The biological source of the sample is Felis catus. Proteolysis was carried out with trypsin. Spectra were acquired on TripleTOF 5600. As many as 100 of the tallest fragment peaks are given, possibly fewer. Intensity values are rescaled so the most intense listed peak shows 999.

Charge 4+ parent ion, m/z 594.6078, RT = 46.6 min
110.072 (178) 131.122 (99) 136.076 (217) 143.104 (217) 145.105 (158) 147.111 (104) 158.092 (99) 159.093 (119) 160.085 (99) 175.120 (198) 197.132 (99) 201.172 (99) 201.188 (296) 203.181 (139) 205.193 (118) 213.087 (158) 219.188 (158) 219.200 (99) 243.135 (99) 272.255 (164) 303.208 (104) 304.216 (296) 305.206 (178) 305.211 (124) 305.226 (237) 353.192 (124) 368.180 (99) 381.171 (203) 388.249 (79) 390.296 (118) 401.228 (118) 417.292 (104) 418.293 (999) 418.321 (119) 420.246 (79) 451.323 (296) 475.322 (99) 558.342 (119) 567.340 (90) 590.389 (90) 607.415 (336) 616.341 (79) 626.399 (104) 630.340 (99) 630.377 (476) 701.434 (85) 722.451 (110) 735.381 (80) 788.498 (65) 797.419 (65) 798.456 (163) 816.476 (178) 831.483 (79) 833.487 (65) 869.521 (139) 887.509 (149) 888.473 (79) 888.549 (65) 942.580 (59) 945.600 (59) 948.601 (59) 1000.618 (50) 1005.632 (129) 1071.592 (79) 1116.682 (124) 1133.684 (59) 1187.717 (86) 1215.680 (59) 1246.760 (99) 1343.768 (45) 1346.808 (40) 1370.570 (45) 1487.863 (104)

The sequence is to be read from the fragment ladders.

The precursor ion at m/z 594.6078 carries charge 4+, so its neutral mass is 2374.402 Da.

y ions in order from the C-terminus, measured from water plus a proton (19.018):
y1 175.120: +156.102 = R
y2 607.415: +432.295 = K(+304.21)
y3 722.451: +115.036 = D
y5 948.601: +226.150 = maybe L/I + L/I
y6 1005.632: +57.031 = G
y7 1133.684: +128.052 = Q
y8 1246.760: +113.076 = L/I
Last y ion to whole peptide (MH+): 1128.65 = a gap, left open

Reading the b ions from the N-terminus, with a proton (1.007) as the start:
b1 418.293: +417.286 = L/I with the terminal +304.21
b3 630.377: +212.084 = a gap that may be D + P (this step gives no order)
b ion 816.476: +186.099 = a gap that may be W, or S + V (this step gives no order)
b ion 887.509: +71.033 = A

Joining the ladders at b 887.509 and y 1246.760: 242.15 = a gap, left open

The steps fix [iTRAQ8plex]-L[212.084 Da][186.099 Da]A[242.15 Da]LQG[226.150 Da]DK[iTRAQ8plex]R, where a mass stands for residues that they leave open. Mass does not tell L from I, so L stands for either.

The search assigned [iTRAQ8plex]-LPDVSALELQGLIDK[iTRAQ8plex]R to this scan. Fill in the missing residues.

The gap of 212.084 is PD, calculated 212.080.
The gap of 186.099 is VS, calculated 186.100.
The gap of 242.15 is LE, calculated 242.127.
The gap of 226.150 is LI, calculated 226.168.
Total: 2374.405 Da calculated, 2374.402 Da from the precursor.

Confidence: 0.99
Peaks accounted for: 158.09 -> y1-NH3+ | 175.12 -> y1+ | 304.22 -> y2++ | 305.21 -> intact tag | 390.30 -> a1+ | 418.29 -> b1+ | 558.34 -> y7-H2O++ | 567.34 -> y7++ | 590.39 -> y2-NH3+ | 607.42 -> y2+ | 630.38 -> b3+ | 722.45 -> y3+ | 798.46 -> b5-H2O+ | 816.48 -> b5+ | 869.52 -> b6-H2O+ | 887.51 -> b6+ | 948.60 -> y5+ | 1005.63 -> y6+ | 1116.68 -> y7-NH3+ | 1133.68 -> y7+ | 1246.76 -> y8+